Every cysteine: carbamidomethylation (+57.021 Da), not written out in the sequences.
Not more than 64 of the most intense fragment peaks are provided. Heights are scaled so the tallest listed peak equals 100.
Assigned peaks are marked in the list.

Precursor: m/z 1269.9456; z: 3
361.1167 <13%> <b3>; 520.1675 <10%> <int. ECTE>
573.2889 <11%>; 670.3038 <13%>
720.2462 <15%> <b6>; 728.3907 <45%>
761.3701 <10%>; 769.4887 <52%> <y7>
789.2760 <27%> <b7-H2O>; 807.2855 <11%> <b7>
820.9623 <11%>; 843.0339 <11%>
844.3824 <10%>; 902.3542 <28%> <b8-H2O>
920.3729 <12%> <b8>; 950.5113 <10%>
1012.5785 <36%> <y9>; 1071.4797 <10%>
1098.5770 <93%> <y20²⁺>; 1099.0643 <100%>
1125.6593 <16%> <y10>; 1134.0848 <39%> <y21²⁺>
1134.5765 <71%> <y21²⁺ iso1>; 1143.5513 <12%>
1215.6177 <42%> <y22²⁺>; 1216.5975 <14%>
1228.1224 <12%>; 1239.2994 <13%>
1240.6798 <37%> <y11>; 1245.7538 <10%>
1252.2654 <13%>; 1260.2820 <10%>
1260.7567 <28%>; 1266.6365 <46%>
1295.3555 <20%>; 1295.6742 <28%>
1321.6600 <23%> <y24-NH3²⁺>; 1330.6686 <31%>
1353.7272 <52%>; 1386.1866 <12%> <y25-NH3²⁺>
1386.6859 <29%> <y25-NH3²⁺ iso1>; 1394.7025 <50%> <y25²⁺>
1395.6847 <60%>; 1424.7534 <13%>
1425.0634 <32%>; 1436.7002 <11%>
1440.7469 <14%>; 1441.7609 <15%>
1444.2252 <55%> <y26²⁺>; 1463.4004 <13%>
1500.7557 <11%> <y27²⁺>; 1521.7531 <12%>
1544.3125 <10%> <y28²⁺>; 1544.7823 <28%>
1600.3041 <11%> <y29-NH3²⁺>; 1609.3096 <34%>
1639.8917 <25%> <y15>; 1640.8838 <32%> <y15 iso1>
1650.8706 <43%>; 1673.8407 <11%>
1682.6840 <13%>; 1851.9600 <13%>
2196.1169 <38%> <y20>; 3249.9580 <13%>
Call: AECTEESIVEQTYAPAECVSQAIDINEPIGNLKK picked at isotope +1
Confidence: 0.85
Other contenders: none in contention
Modified residues: only the fixed ones | Elemental formula: C161H260N42O60S2 | Theoretical neutral mass: 3805.8026 Da | Source protein: GA-binding protein alpha chain (GABPA, Q06546) | Observed mass: 3806.815 Da (M+1 peak) | Order not fixed by the main ion series: A1-C3, T4-E6, E10-T12, P15-V19, S20-I23, N26-E27, P28-K34

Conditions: Species sampled: Homo sapiens. Recorded for this sample: material: cell lysate tryptic digest; method: 1D RP UHPLC-MS/MS, 360 min gradient. Enzyme: trypsin. Fragmentation: HCD.